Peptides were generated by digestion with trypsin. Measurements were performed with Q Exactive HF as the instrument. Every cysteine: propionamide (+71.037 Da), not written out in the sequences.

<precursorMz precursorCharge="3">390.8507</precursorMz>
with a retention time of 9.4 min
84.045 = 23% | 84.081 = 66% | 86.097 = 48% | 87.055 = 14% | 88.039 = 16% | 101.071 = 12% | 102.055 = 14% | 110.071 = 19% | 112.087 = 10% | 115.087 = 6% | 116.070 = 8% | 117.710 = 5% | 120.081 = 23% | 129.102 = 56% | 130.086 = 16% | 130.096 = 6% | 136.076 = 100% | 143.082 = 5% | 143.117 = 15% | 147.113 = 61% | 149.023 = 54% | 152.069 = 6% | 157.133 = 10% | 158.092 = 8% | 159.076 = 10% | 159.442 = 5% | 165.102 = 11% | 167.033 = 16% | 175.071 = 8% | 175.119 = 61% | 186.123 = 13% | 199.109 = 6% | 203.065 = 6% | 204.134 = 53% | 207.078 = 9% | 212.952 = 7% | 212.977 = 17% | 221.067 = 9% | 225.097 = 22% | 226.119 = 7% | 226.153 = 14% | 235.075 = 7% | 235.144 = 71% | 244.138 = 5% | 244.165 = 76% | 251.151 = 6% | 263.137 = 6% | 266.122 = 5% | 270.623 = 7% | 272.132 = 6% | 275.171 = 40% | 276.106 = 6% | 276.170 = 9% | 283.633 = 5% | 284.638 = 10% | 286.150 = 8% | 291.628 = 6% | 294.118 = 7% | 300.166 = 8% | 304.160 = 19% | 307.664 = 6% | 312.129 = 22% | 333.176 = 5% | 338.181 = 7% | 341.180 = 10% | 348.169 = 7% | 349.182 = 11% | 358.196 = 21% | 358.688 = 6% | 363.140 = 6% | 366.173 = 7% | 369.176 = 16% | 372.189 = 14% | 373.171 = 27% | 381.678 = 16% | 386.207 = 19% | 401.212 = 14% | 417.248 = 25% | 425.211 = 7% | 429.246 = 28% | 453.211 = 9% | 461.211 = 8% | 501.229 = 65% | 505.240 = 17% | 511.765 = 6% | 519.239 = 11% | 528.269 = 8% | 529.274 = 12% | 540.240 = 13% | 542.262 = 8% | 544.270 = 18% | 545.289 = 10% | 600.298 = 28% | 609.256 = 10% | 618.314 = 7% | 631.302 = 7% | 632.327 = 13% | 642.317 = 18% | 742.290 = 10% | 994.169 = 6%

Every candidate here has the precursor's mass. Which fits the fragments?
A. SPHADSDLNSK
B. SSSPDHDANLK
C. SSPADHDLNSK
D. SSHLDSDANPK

The peptide is SSHLDSDANPK (D). b and y ions matched: 2 for A, 4 for B, 3 for C and 12 for D.

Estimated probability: 99%
Fragment assignments: {"84.081": "immonium K-NH3", "86.097": "immonium L/I", "87.055": "immonium N", "88.039": "immonium D", "110.071": "immonium H", "129.102": "y1-H2O", "130.086": "y1-NH3", "147.113": "y1", "175.071": "b2", "226.153": "y2-H2O", "244.165": "y2", "270.623": "b5++", "294.118": "b3-H2O", "312.129": "b3", "338.181": "internal SHL", "341.180": "y3-NH3", "425.211": "b4", "429.246": "y4", "453.211": "internal SHLD", "540.240": "b5", "542.262": "y10++", "544.270": "y5", "609.256": "b6-H2O", "631.302": "y6", "742.290": "b7"}